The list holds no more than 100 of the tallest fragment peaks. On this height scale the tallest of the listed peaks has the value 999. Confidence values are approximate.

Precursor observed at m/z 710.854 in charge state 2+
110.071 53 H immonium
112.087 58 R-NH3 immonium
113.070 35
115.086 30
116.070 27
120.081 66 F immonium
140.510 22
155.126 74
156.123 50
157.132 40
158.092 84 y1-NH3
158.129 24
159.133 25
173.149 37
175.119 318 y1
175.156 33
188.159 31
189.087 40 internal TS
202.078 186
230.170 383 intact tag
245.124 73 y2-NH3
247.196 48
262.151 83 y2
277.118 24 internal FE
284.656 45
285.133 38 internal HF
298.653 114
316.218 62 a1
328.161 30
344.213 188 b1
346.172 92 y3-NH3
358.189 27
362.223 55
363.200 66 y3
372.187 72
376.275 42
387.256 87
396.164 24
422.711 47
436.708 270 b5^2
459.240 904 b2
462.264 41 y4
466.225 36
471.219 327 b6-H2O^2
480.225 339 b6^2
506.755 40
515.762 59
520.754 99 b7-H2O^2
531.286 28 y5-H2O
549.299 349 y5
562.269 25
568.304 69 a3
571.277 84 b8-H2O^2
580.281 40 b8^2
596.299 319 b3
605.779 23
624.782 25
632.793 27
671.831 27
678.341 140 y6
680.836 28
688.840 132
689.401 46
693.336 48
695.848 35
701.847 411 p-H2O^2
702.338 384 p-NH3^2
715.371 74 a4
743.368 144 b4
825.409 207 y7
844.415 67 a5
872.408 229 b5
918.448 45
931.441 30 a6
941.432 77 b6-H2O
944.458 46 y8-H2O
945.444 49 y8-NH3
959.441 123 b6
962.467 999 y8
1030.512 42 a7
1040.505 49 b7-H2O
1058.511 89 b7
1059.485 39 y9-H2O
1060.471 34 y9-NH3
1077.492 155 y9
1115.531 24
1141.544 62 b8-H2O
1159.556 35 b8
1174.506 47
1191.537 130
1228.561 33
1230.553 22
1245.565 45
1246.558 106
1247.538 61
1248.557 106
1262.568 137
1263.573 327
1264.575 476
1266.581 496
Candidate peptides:
1) [TMT6plex]-NDHFESVTSR, 99%
PTMs: a TMT 6/10/11-plex tag on the N-terminus | Calculated monoisotopic mass: 1419.6945 Da | Order taken from the database: none

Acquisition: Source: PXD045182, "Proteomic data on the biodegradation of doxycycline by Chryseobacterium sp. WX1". Sample species: Chryseobacterium sp. P567. Recorded for this sample: strain: WX1; material: cells; time: 24 h; medium: doxycycline degradation medium. The digesting enzyme was trypsin. MS/MS on Orbitrap Exploris 480, fragmentation by HCD.